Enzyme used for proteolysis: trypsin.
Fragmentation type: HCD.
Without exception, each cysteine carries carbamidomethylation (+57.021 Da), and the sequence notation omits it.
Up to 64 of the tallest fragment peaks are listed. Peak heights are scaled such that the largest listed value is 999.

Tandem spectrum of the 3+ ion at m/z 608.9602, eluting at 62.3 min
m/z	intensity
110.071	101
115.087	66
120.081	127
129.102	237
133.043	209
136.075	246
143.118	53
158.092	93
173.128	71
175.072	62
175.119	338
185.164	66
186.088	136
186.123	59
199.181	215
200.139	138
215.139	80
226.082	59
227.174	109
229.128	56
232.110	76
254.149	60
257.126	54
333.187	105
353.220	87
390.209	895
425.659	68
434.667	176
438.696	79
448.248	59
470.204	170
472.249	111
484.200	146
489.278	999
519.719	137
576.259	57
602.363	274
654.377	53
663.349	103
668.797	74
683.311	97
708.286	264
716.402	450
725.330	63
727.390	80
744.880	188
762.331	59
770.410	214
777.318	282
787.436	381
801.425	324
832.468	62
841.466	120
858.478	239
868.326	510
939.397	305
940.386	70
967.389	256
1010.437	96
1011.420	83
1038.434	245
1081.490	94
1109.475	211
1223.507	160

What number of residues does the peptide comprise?
Peptide length = 17 residues.

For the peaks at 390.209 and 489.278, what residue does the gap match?
Observed 99.069, residue mass 99.068, matched to valine (V).

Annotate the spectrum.
133.043 = immonium C(cam), 136.075 = immonium Y, 158.092 = y1-NH3, 175.072 = a2, 175.119 = y1, 186.088 = internal AN, 229.128 = y2-NH3, 257.126 = internal AAN, 333.187 = y3, 390.209 = y4, 425.659 = b7-H2O++, 434.667 = b7++, 472.249 = y5-NH3, 484.200 = b8++, 489.278 = y5, 519.719 = b9++, 602.363 = y6, 668.797 = b12++, 708.286 = b6, 716.402 = y7, 770.410 = y8-NH3, 787.436 = y8, 858.478 = y9, 868.326 = b7, 939.397 = a8, 967.389 = b8, 1010.437 = a9, 1038.434 = b9, 1109.475 = b10, 1223.507 = b11

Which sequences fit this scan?
DSGRYECVAANLVGSAR
Confidence in the match: very strong, 99%
Next best: none